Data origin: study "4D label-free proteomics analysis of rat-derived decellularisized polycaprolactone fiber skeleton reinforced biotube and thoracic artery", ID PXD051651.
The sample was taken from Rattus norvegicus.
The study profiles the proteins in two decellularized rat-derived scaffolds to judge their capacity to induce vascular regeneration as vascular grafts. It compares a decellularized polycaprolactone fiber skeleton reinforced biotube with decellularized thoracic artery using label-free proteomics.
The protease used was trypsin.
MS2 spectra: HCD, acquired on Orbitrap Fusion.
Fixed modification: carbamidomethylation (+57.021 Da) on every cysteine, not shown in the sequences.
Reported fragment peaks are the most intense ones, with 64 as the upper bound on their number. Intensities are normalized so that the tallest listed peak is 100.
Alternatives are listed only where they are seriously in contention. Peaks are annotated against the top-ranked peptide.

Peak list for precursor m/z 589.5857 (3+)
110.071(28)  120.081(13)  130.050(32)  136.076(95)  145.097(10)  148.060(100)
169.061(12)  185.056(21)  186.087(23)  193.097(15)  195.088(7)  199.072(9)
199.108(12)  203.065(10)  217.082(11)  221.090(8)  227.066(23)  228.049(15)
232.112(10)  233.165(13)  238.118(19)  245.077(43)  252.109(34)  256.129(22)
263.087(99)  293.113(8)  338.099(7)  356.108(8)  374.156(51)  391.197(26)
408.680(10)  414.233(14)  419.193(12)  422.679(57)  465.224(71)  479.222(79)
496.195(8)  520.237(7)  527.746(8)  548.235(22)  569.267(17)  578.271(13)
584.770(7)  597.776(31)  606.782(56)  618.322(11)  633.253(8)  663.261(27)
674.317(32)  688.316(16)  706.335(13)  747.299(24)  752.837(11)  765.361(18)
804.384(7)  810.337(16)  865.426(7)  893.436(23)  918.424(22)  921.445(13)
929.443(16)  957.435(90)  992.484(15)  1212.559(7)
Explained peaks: 148.060 = y1+, 263.087 = y2+, 252.109 = b2+, 633.253 = b5+, 747.299 = b6+, 374.156 = b6++, 422.679 = b7++, 957.435 = b8+, 479.222 = b8++, 527.746 = b9++, 578.271 = b10++, 1212.559 = b11+, 606.782 = b11++, 688.316 = b12++, 752.837 = b13++, 130.050 = y1-H2O+, 245.077 = y2-H2O+, 893.436 = b8-CH4SO+, 569.267 = b10-H2O++, 597.776 = b11-H2O++, 929.443 = a8+, 193.097 = internal GY-CO, 199.108 = internal PT, 221.090 = internal GY, 238.118 = internal PTG-H2O, 256.129 = internal PTG, 293.113 = internal YE, 419.193 = internal PTGY, 496.195 = internal NPHM(ox), 548.235 = internal PTGYE, 663.261 = internal PTGYED, 706.335 = internal PHM(ox)NPL, 110.071 = Imm-H, 136.076 = Imm-Y
Sequences that fit:
  HNPHM(ox)NPLPTGYEDE 65%
  HNP(ox)HMNPLPTGYEDE 30%
These differ only in where the modification sits.
Protein: Cytochrome c oxidase subunit 6A1, mitochondrial (Cox6a1, P10818) | Observed mass: 1765.735 Da